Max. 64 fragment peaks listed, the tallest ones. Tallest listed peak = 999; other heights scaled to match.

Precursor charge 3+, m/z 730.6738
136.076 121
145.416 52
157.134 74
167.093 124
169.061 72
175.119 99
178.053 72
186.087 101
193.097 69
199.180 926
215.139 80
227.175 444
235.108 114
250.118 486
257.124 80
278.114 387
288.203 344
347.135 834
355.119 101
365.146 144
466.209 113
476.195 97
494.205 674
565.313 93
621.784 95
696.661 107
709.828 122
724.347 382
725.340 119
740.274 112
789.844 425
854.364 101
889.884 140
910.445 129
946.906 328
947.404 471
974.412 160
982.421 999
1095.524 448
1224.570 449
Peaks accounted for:
* 175.12 = y1 +R
* 288.20 = y2 +I
* 724.35 = y5 +C(cam)FE
* 910.45 = y7 +SV
* 1095.52 = y9 +GQ
* 1224.57 = y10 +E
* 709.83 = y11^2+ +H(cam)
* 789.84 = y12^2+ +C(cam)
* 854.36 = y13^2+ +E
* 889.88 = y14^2+ +A
* 946.91 = y15^2+ +N
* 982.42 = y16^2+ +A
* 227.18 = b2 +LL
* 199.18 = a2
* 186.09 = internal-AN
* 257.12 = internal-ANA
* 355.12 = internal-C(cam)H(cam)
* 494.21 = internal-SVC(cam)F
* 947.40 = y15^2+ isotope
Suggested sequence: LLANAEC(cam)H(cam)EGQSVC(cam)FEIR
Chance of being right: 0.90
Also possible: none in contention
Modifications: carbamidomethylation on C7, carbamidomethylation on H8 and carbamidomethylation on C14; Mass error: +0.1 ppm; Bonds covered: 12 of 17; From protein: Titin (Ttn, A2ASS6); Residues: 33588-33605; Observed mass: 2189.000 Da; Stretches of unproven order: G10-Q11, S12-V13, C14-E16

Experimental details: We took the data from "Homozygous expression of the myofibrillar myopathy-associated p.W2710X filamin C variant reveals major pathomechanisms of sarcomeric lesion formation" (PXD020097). The biological source of the sample is Mus musculus. Sample details: material: soleus muscle fiber sarcoplasm, laser-microdissected; extract: tryptic digest. Proteins were cut into peptides with trypsin. Acquisition was done on Q Exactive.